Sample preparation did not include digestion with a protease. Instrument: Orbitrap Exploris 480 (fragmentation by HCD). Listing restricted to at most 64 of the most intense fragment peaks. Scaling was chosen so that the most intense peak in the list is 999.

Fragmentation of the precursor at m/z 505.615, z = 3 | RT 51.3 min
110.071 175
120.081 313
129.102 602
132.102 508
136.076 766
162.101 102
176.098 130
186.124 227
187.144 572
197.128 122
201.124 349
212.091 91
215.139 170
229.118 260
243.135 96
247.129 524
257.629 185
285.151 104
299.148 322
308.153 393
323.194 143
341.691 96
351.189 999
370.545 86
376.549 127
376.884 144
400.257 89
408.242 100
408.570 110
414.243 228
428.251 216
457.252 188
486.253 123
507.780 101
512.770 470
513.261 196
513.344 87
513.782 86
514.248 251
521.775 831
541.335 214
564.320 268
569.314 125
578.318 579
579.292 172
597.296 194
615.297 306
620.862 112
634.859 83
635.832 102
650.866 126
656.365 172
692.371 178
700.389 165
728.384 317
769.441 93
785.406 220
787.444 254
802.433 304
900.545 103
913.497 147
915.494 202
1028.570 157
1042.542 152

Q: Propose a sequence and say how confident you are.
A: RGHYTIGKEIIDL
Probability correct: 0.99

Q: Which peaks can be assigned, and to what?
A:
ion	m/z
b3+	351.189
b9++	521.775
imm. Y	136.076
b10++	578.318
internal TI-CO	187.144
y2+	247.129
y1+	132.102
b9-H2O++	512.770
b5++	308.153
b5-H2O++	299.148
b6+	728.384
b5+	615.297
y2-H2O+	229.118
b4+	514.248
internal GK	186.124
b7+	785.406
internal IGKE	428.251
b9-NH3++	513.261
b8++	457.252
b4++	257.629
b12++	692.371
imm. H	110.071
internal TI	215.139
a6+	700.389
b9+	1042.542
b8+	913.497
a3+	323.194
b3++	176.098
b10-H2O++	569.314
a4+	486.253
internal TI-H2O	197.128
y8+	900.545
internal EI	243.135
y7-H2O+	769.441
internal TIGK	400.257
b11++	634.859